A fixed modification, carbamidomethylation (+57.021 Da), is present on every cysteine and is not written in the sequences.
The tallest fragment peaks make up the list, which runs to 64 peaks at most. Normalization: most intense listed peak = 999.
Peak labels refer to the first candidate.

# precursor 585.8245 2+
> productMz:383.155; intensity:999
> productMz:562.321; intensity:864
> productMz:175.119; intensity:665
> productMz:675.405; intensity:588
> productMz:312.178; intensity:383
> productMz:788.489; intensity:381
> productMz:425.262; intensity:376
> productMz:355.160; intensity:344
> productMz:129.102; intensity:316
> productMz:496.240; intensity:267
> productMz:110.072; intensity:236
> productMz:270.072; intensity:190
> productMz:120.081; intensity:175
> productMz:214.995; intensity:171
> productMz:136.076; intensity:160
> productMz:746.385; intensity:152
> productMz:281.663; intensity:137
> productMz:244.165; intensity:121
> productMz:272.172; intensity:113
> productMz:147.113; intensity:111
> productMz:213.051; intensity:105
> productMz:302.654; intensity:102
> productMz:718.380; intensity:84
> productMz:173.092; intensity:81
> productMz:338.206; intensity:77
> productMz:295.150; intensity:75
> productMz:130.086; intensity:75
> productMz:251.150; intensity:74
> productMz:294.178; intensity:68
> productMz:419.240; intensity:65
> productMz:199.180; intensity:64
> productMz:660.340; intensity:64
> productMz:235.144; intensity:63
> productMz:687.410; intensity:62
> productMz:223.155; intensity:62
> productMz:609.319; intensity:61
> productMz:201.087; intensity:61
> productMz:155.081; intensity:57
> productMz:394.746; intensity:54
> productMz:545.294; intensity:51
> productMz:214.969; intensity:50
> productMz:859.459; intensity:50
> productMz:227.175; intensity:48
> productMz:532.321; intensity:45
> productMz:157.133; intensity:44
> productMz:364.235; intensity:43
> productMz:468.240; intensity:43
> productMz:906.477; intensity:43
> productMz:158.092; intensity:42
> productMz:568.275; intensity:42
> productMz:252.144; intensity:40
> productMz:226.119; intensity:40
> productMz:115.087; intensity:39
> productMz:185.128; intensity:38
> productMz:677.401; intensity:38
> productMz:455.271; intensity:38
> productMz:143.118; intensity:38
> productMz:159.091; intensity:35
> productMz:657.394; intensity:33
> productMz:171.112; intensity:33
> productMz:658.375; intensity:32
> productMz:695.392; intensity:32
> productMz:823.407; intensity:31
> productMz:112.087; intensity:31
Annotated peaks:
m/z 175.119: y1 +R
m/z 312.178: y2 +H
m/z 425.262: y3 +I
m/z 562.321: y4 +H
m/z 675.405: y5 +L
m/z 338.206: y5^2
m/z 788.489: y6 +L
m/z 394.746: y6^2
m/z 213.051: b2 +DN(-nh3)
m/z 270.072: b3 +G
m/z 383.155: b4 +L
m/z 496.240: b5 +L
m/z 609.319: b6 +L
m/z 746.385: b7 +H
m/z 859.459: b8 +I
m/z 158.092: y1-NH3
m/z 295.150: y2-NH3
m/z 545.294: y4-NH3
m/z 658.375: y5-NH3
m/z 355.160: a4
m/z 143.118: internal-GL-CO
m/z 171.112: internal-GL
m/z 199.180: internal-LL-CO
m/z 223.155: internal-LH-CO
m/z 227.175: internal-LL
m/z 251.150: internal-LH
m/z 364.235: internal-LLH
m/z 110.072: immonium H
m/z 112.087: immonium R-NH3
Best match: DN(-nh3)GLLLHIHR
Estimated confidence: likely, 70%
Neutral mass: 1169.634 Da

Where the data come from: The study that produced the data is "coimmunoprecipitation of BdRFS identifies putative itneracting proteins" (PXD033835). Origin (species): Brachypodium distachyon. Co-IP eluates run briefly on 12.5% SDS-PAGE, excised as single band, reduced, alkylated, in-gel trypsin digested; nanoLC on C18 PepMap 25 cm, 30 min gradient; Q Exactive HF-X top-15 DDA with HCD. Recorded for this sample: material: leaf; health: healthy; extract: co-immunoprecipitation eluate, in-gel trypsin digest. Protein digestion was performed with trypsin. Fragmentation was done with HCD.